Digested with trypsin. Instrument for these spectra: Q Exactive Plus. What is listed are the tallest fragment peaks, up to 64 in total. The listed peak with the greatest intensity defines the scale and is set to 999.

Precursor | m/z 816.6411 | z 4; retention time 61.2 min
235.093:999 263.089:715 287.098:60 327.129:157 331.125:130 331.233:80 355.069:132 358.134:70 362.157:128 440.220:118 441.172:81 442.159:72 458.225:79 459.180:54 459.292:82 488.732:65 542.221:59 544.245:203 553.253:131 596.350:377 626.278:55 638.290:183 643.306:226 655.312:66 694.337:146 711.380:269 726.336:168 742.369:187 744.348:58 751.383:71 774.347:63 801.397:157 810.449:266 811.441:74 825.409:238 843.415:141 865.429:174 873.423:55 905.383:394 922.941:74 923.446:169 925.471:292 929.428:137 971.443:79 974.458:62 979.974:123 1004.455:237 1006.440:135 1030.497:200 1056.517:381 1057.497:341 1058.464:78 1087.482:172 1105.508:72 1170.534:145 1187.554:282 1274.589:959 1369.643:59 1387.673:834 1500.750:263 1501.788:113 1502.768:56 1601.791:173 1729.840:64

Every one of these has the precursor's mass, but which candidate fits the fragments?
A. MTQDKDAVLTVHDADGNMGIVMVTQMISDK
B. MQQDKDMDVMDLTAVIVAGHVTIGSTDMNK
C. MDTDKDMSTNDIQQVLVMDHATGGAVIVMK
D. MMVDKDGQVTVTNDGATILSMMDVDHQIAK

Candidate D: MMVDKDGQVTVTNDGATILSMMDVDHQIAK.

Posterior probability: 0.99
Matched peaks:
235.093  a2
1274.589  y11
1387.673  y12
263.089  b2
905.383  b8
1056.517  y9
596.350  y5
925.471  y8
1187.554  y10
711.380  y6
810.449  y7
1500.750  y13
1004.455  b9
544.245  b10-H2O++
1030.497  y19++
742.369  y13-NH3++
865.429  y16++
1601.791  y14
1087.482  b10-H2O
801.397  y14++
694.337  y12++
1170.534  y10-NH3
553.253  b10++
331.125  TND internal
362.157  b3
979.974  y18++
459.292  y4
331.233  y3
458.225  VDKD internal
971.443  y18-NH3++
922.941  y17++
1105.508  b10
358.134  NDGA internal
1729.840  y16
287.098  NDG internal
1369.643  y12-H2O
459.180  b4-H2O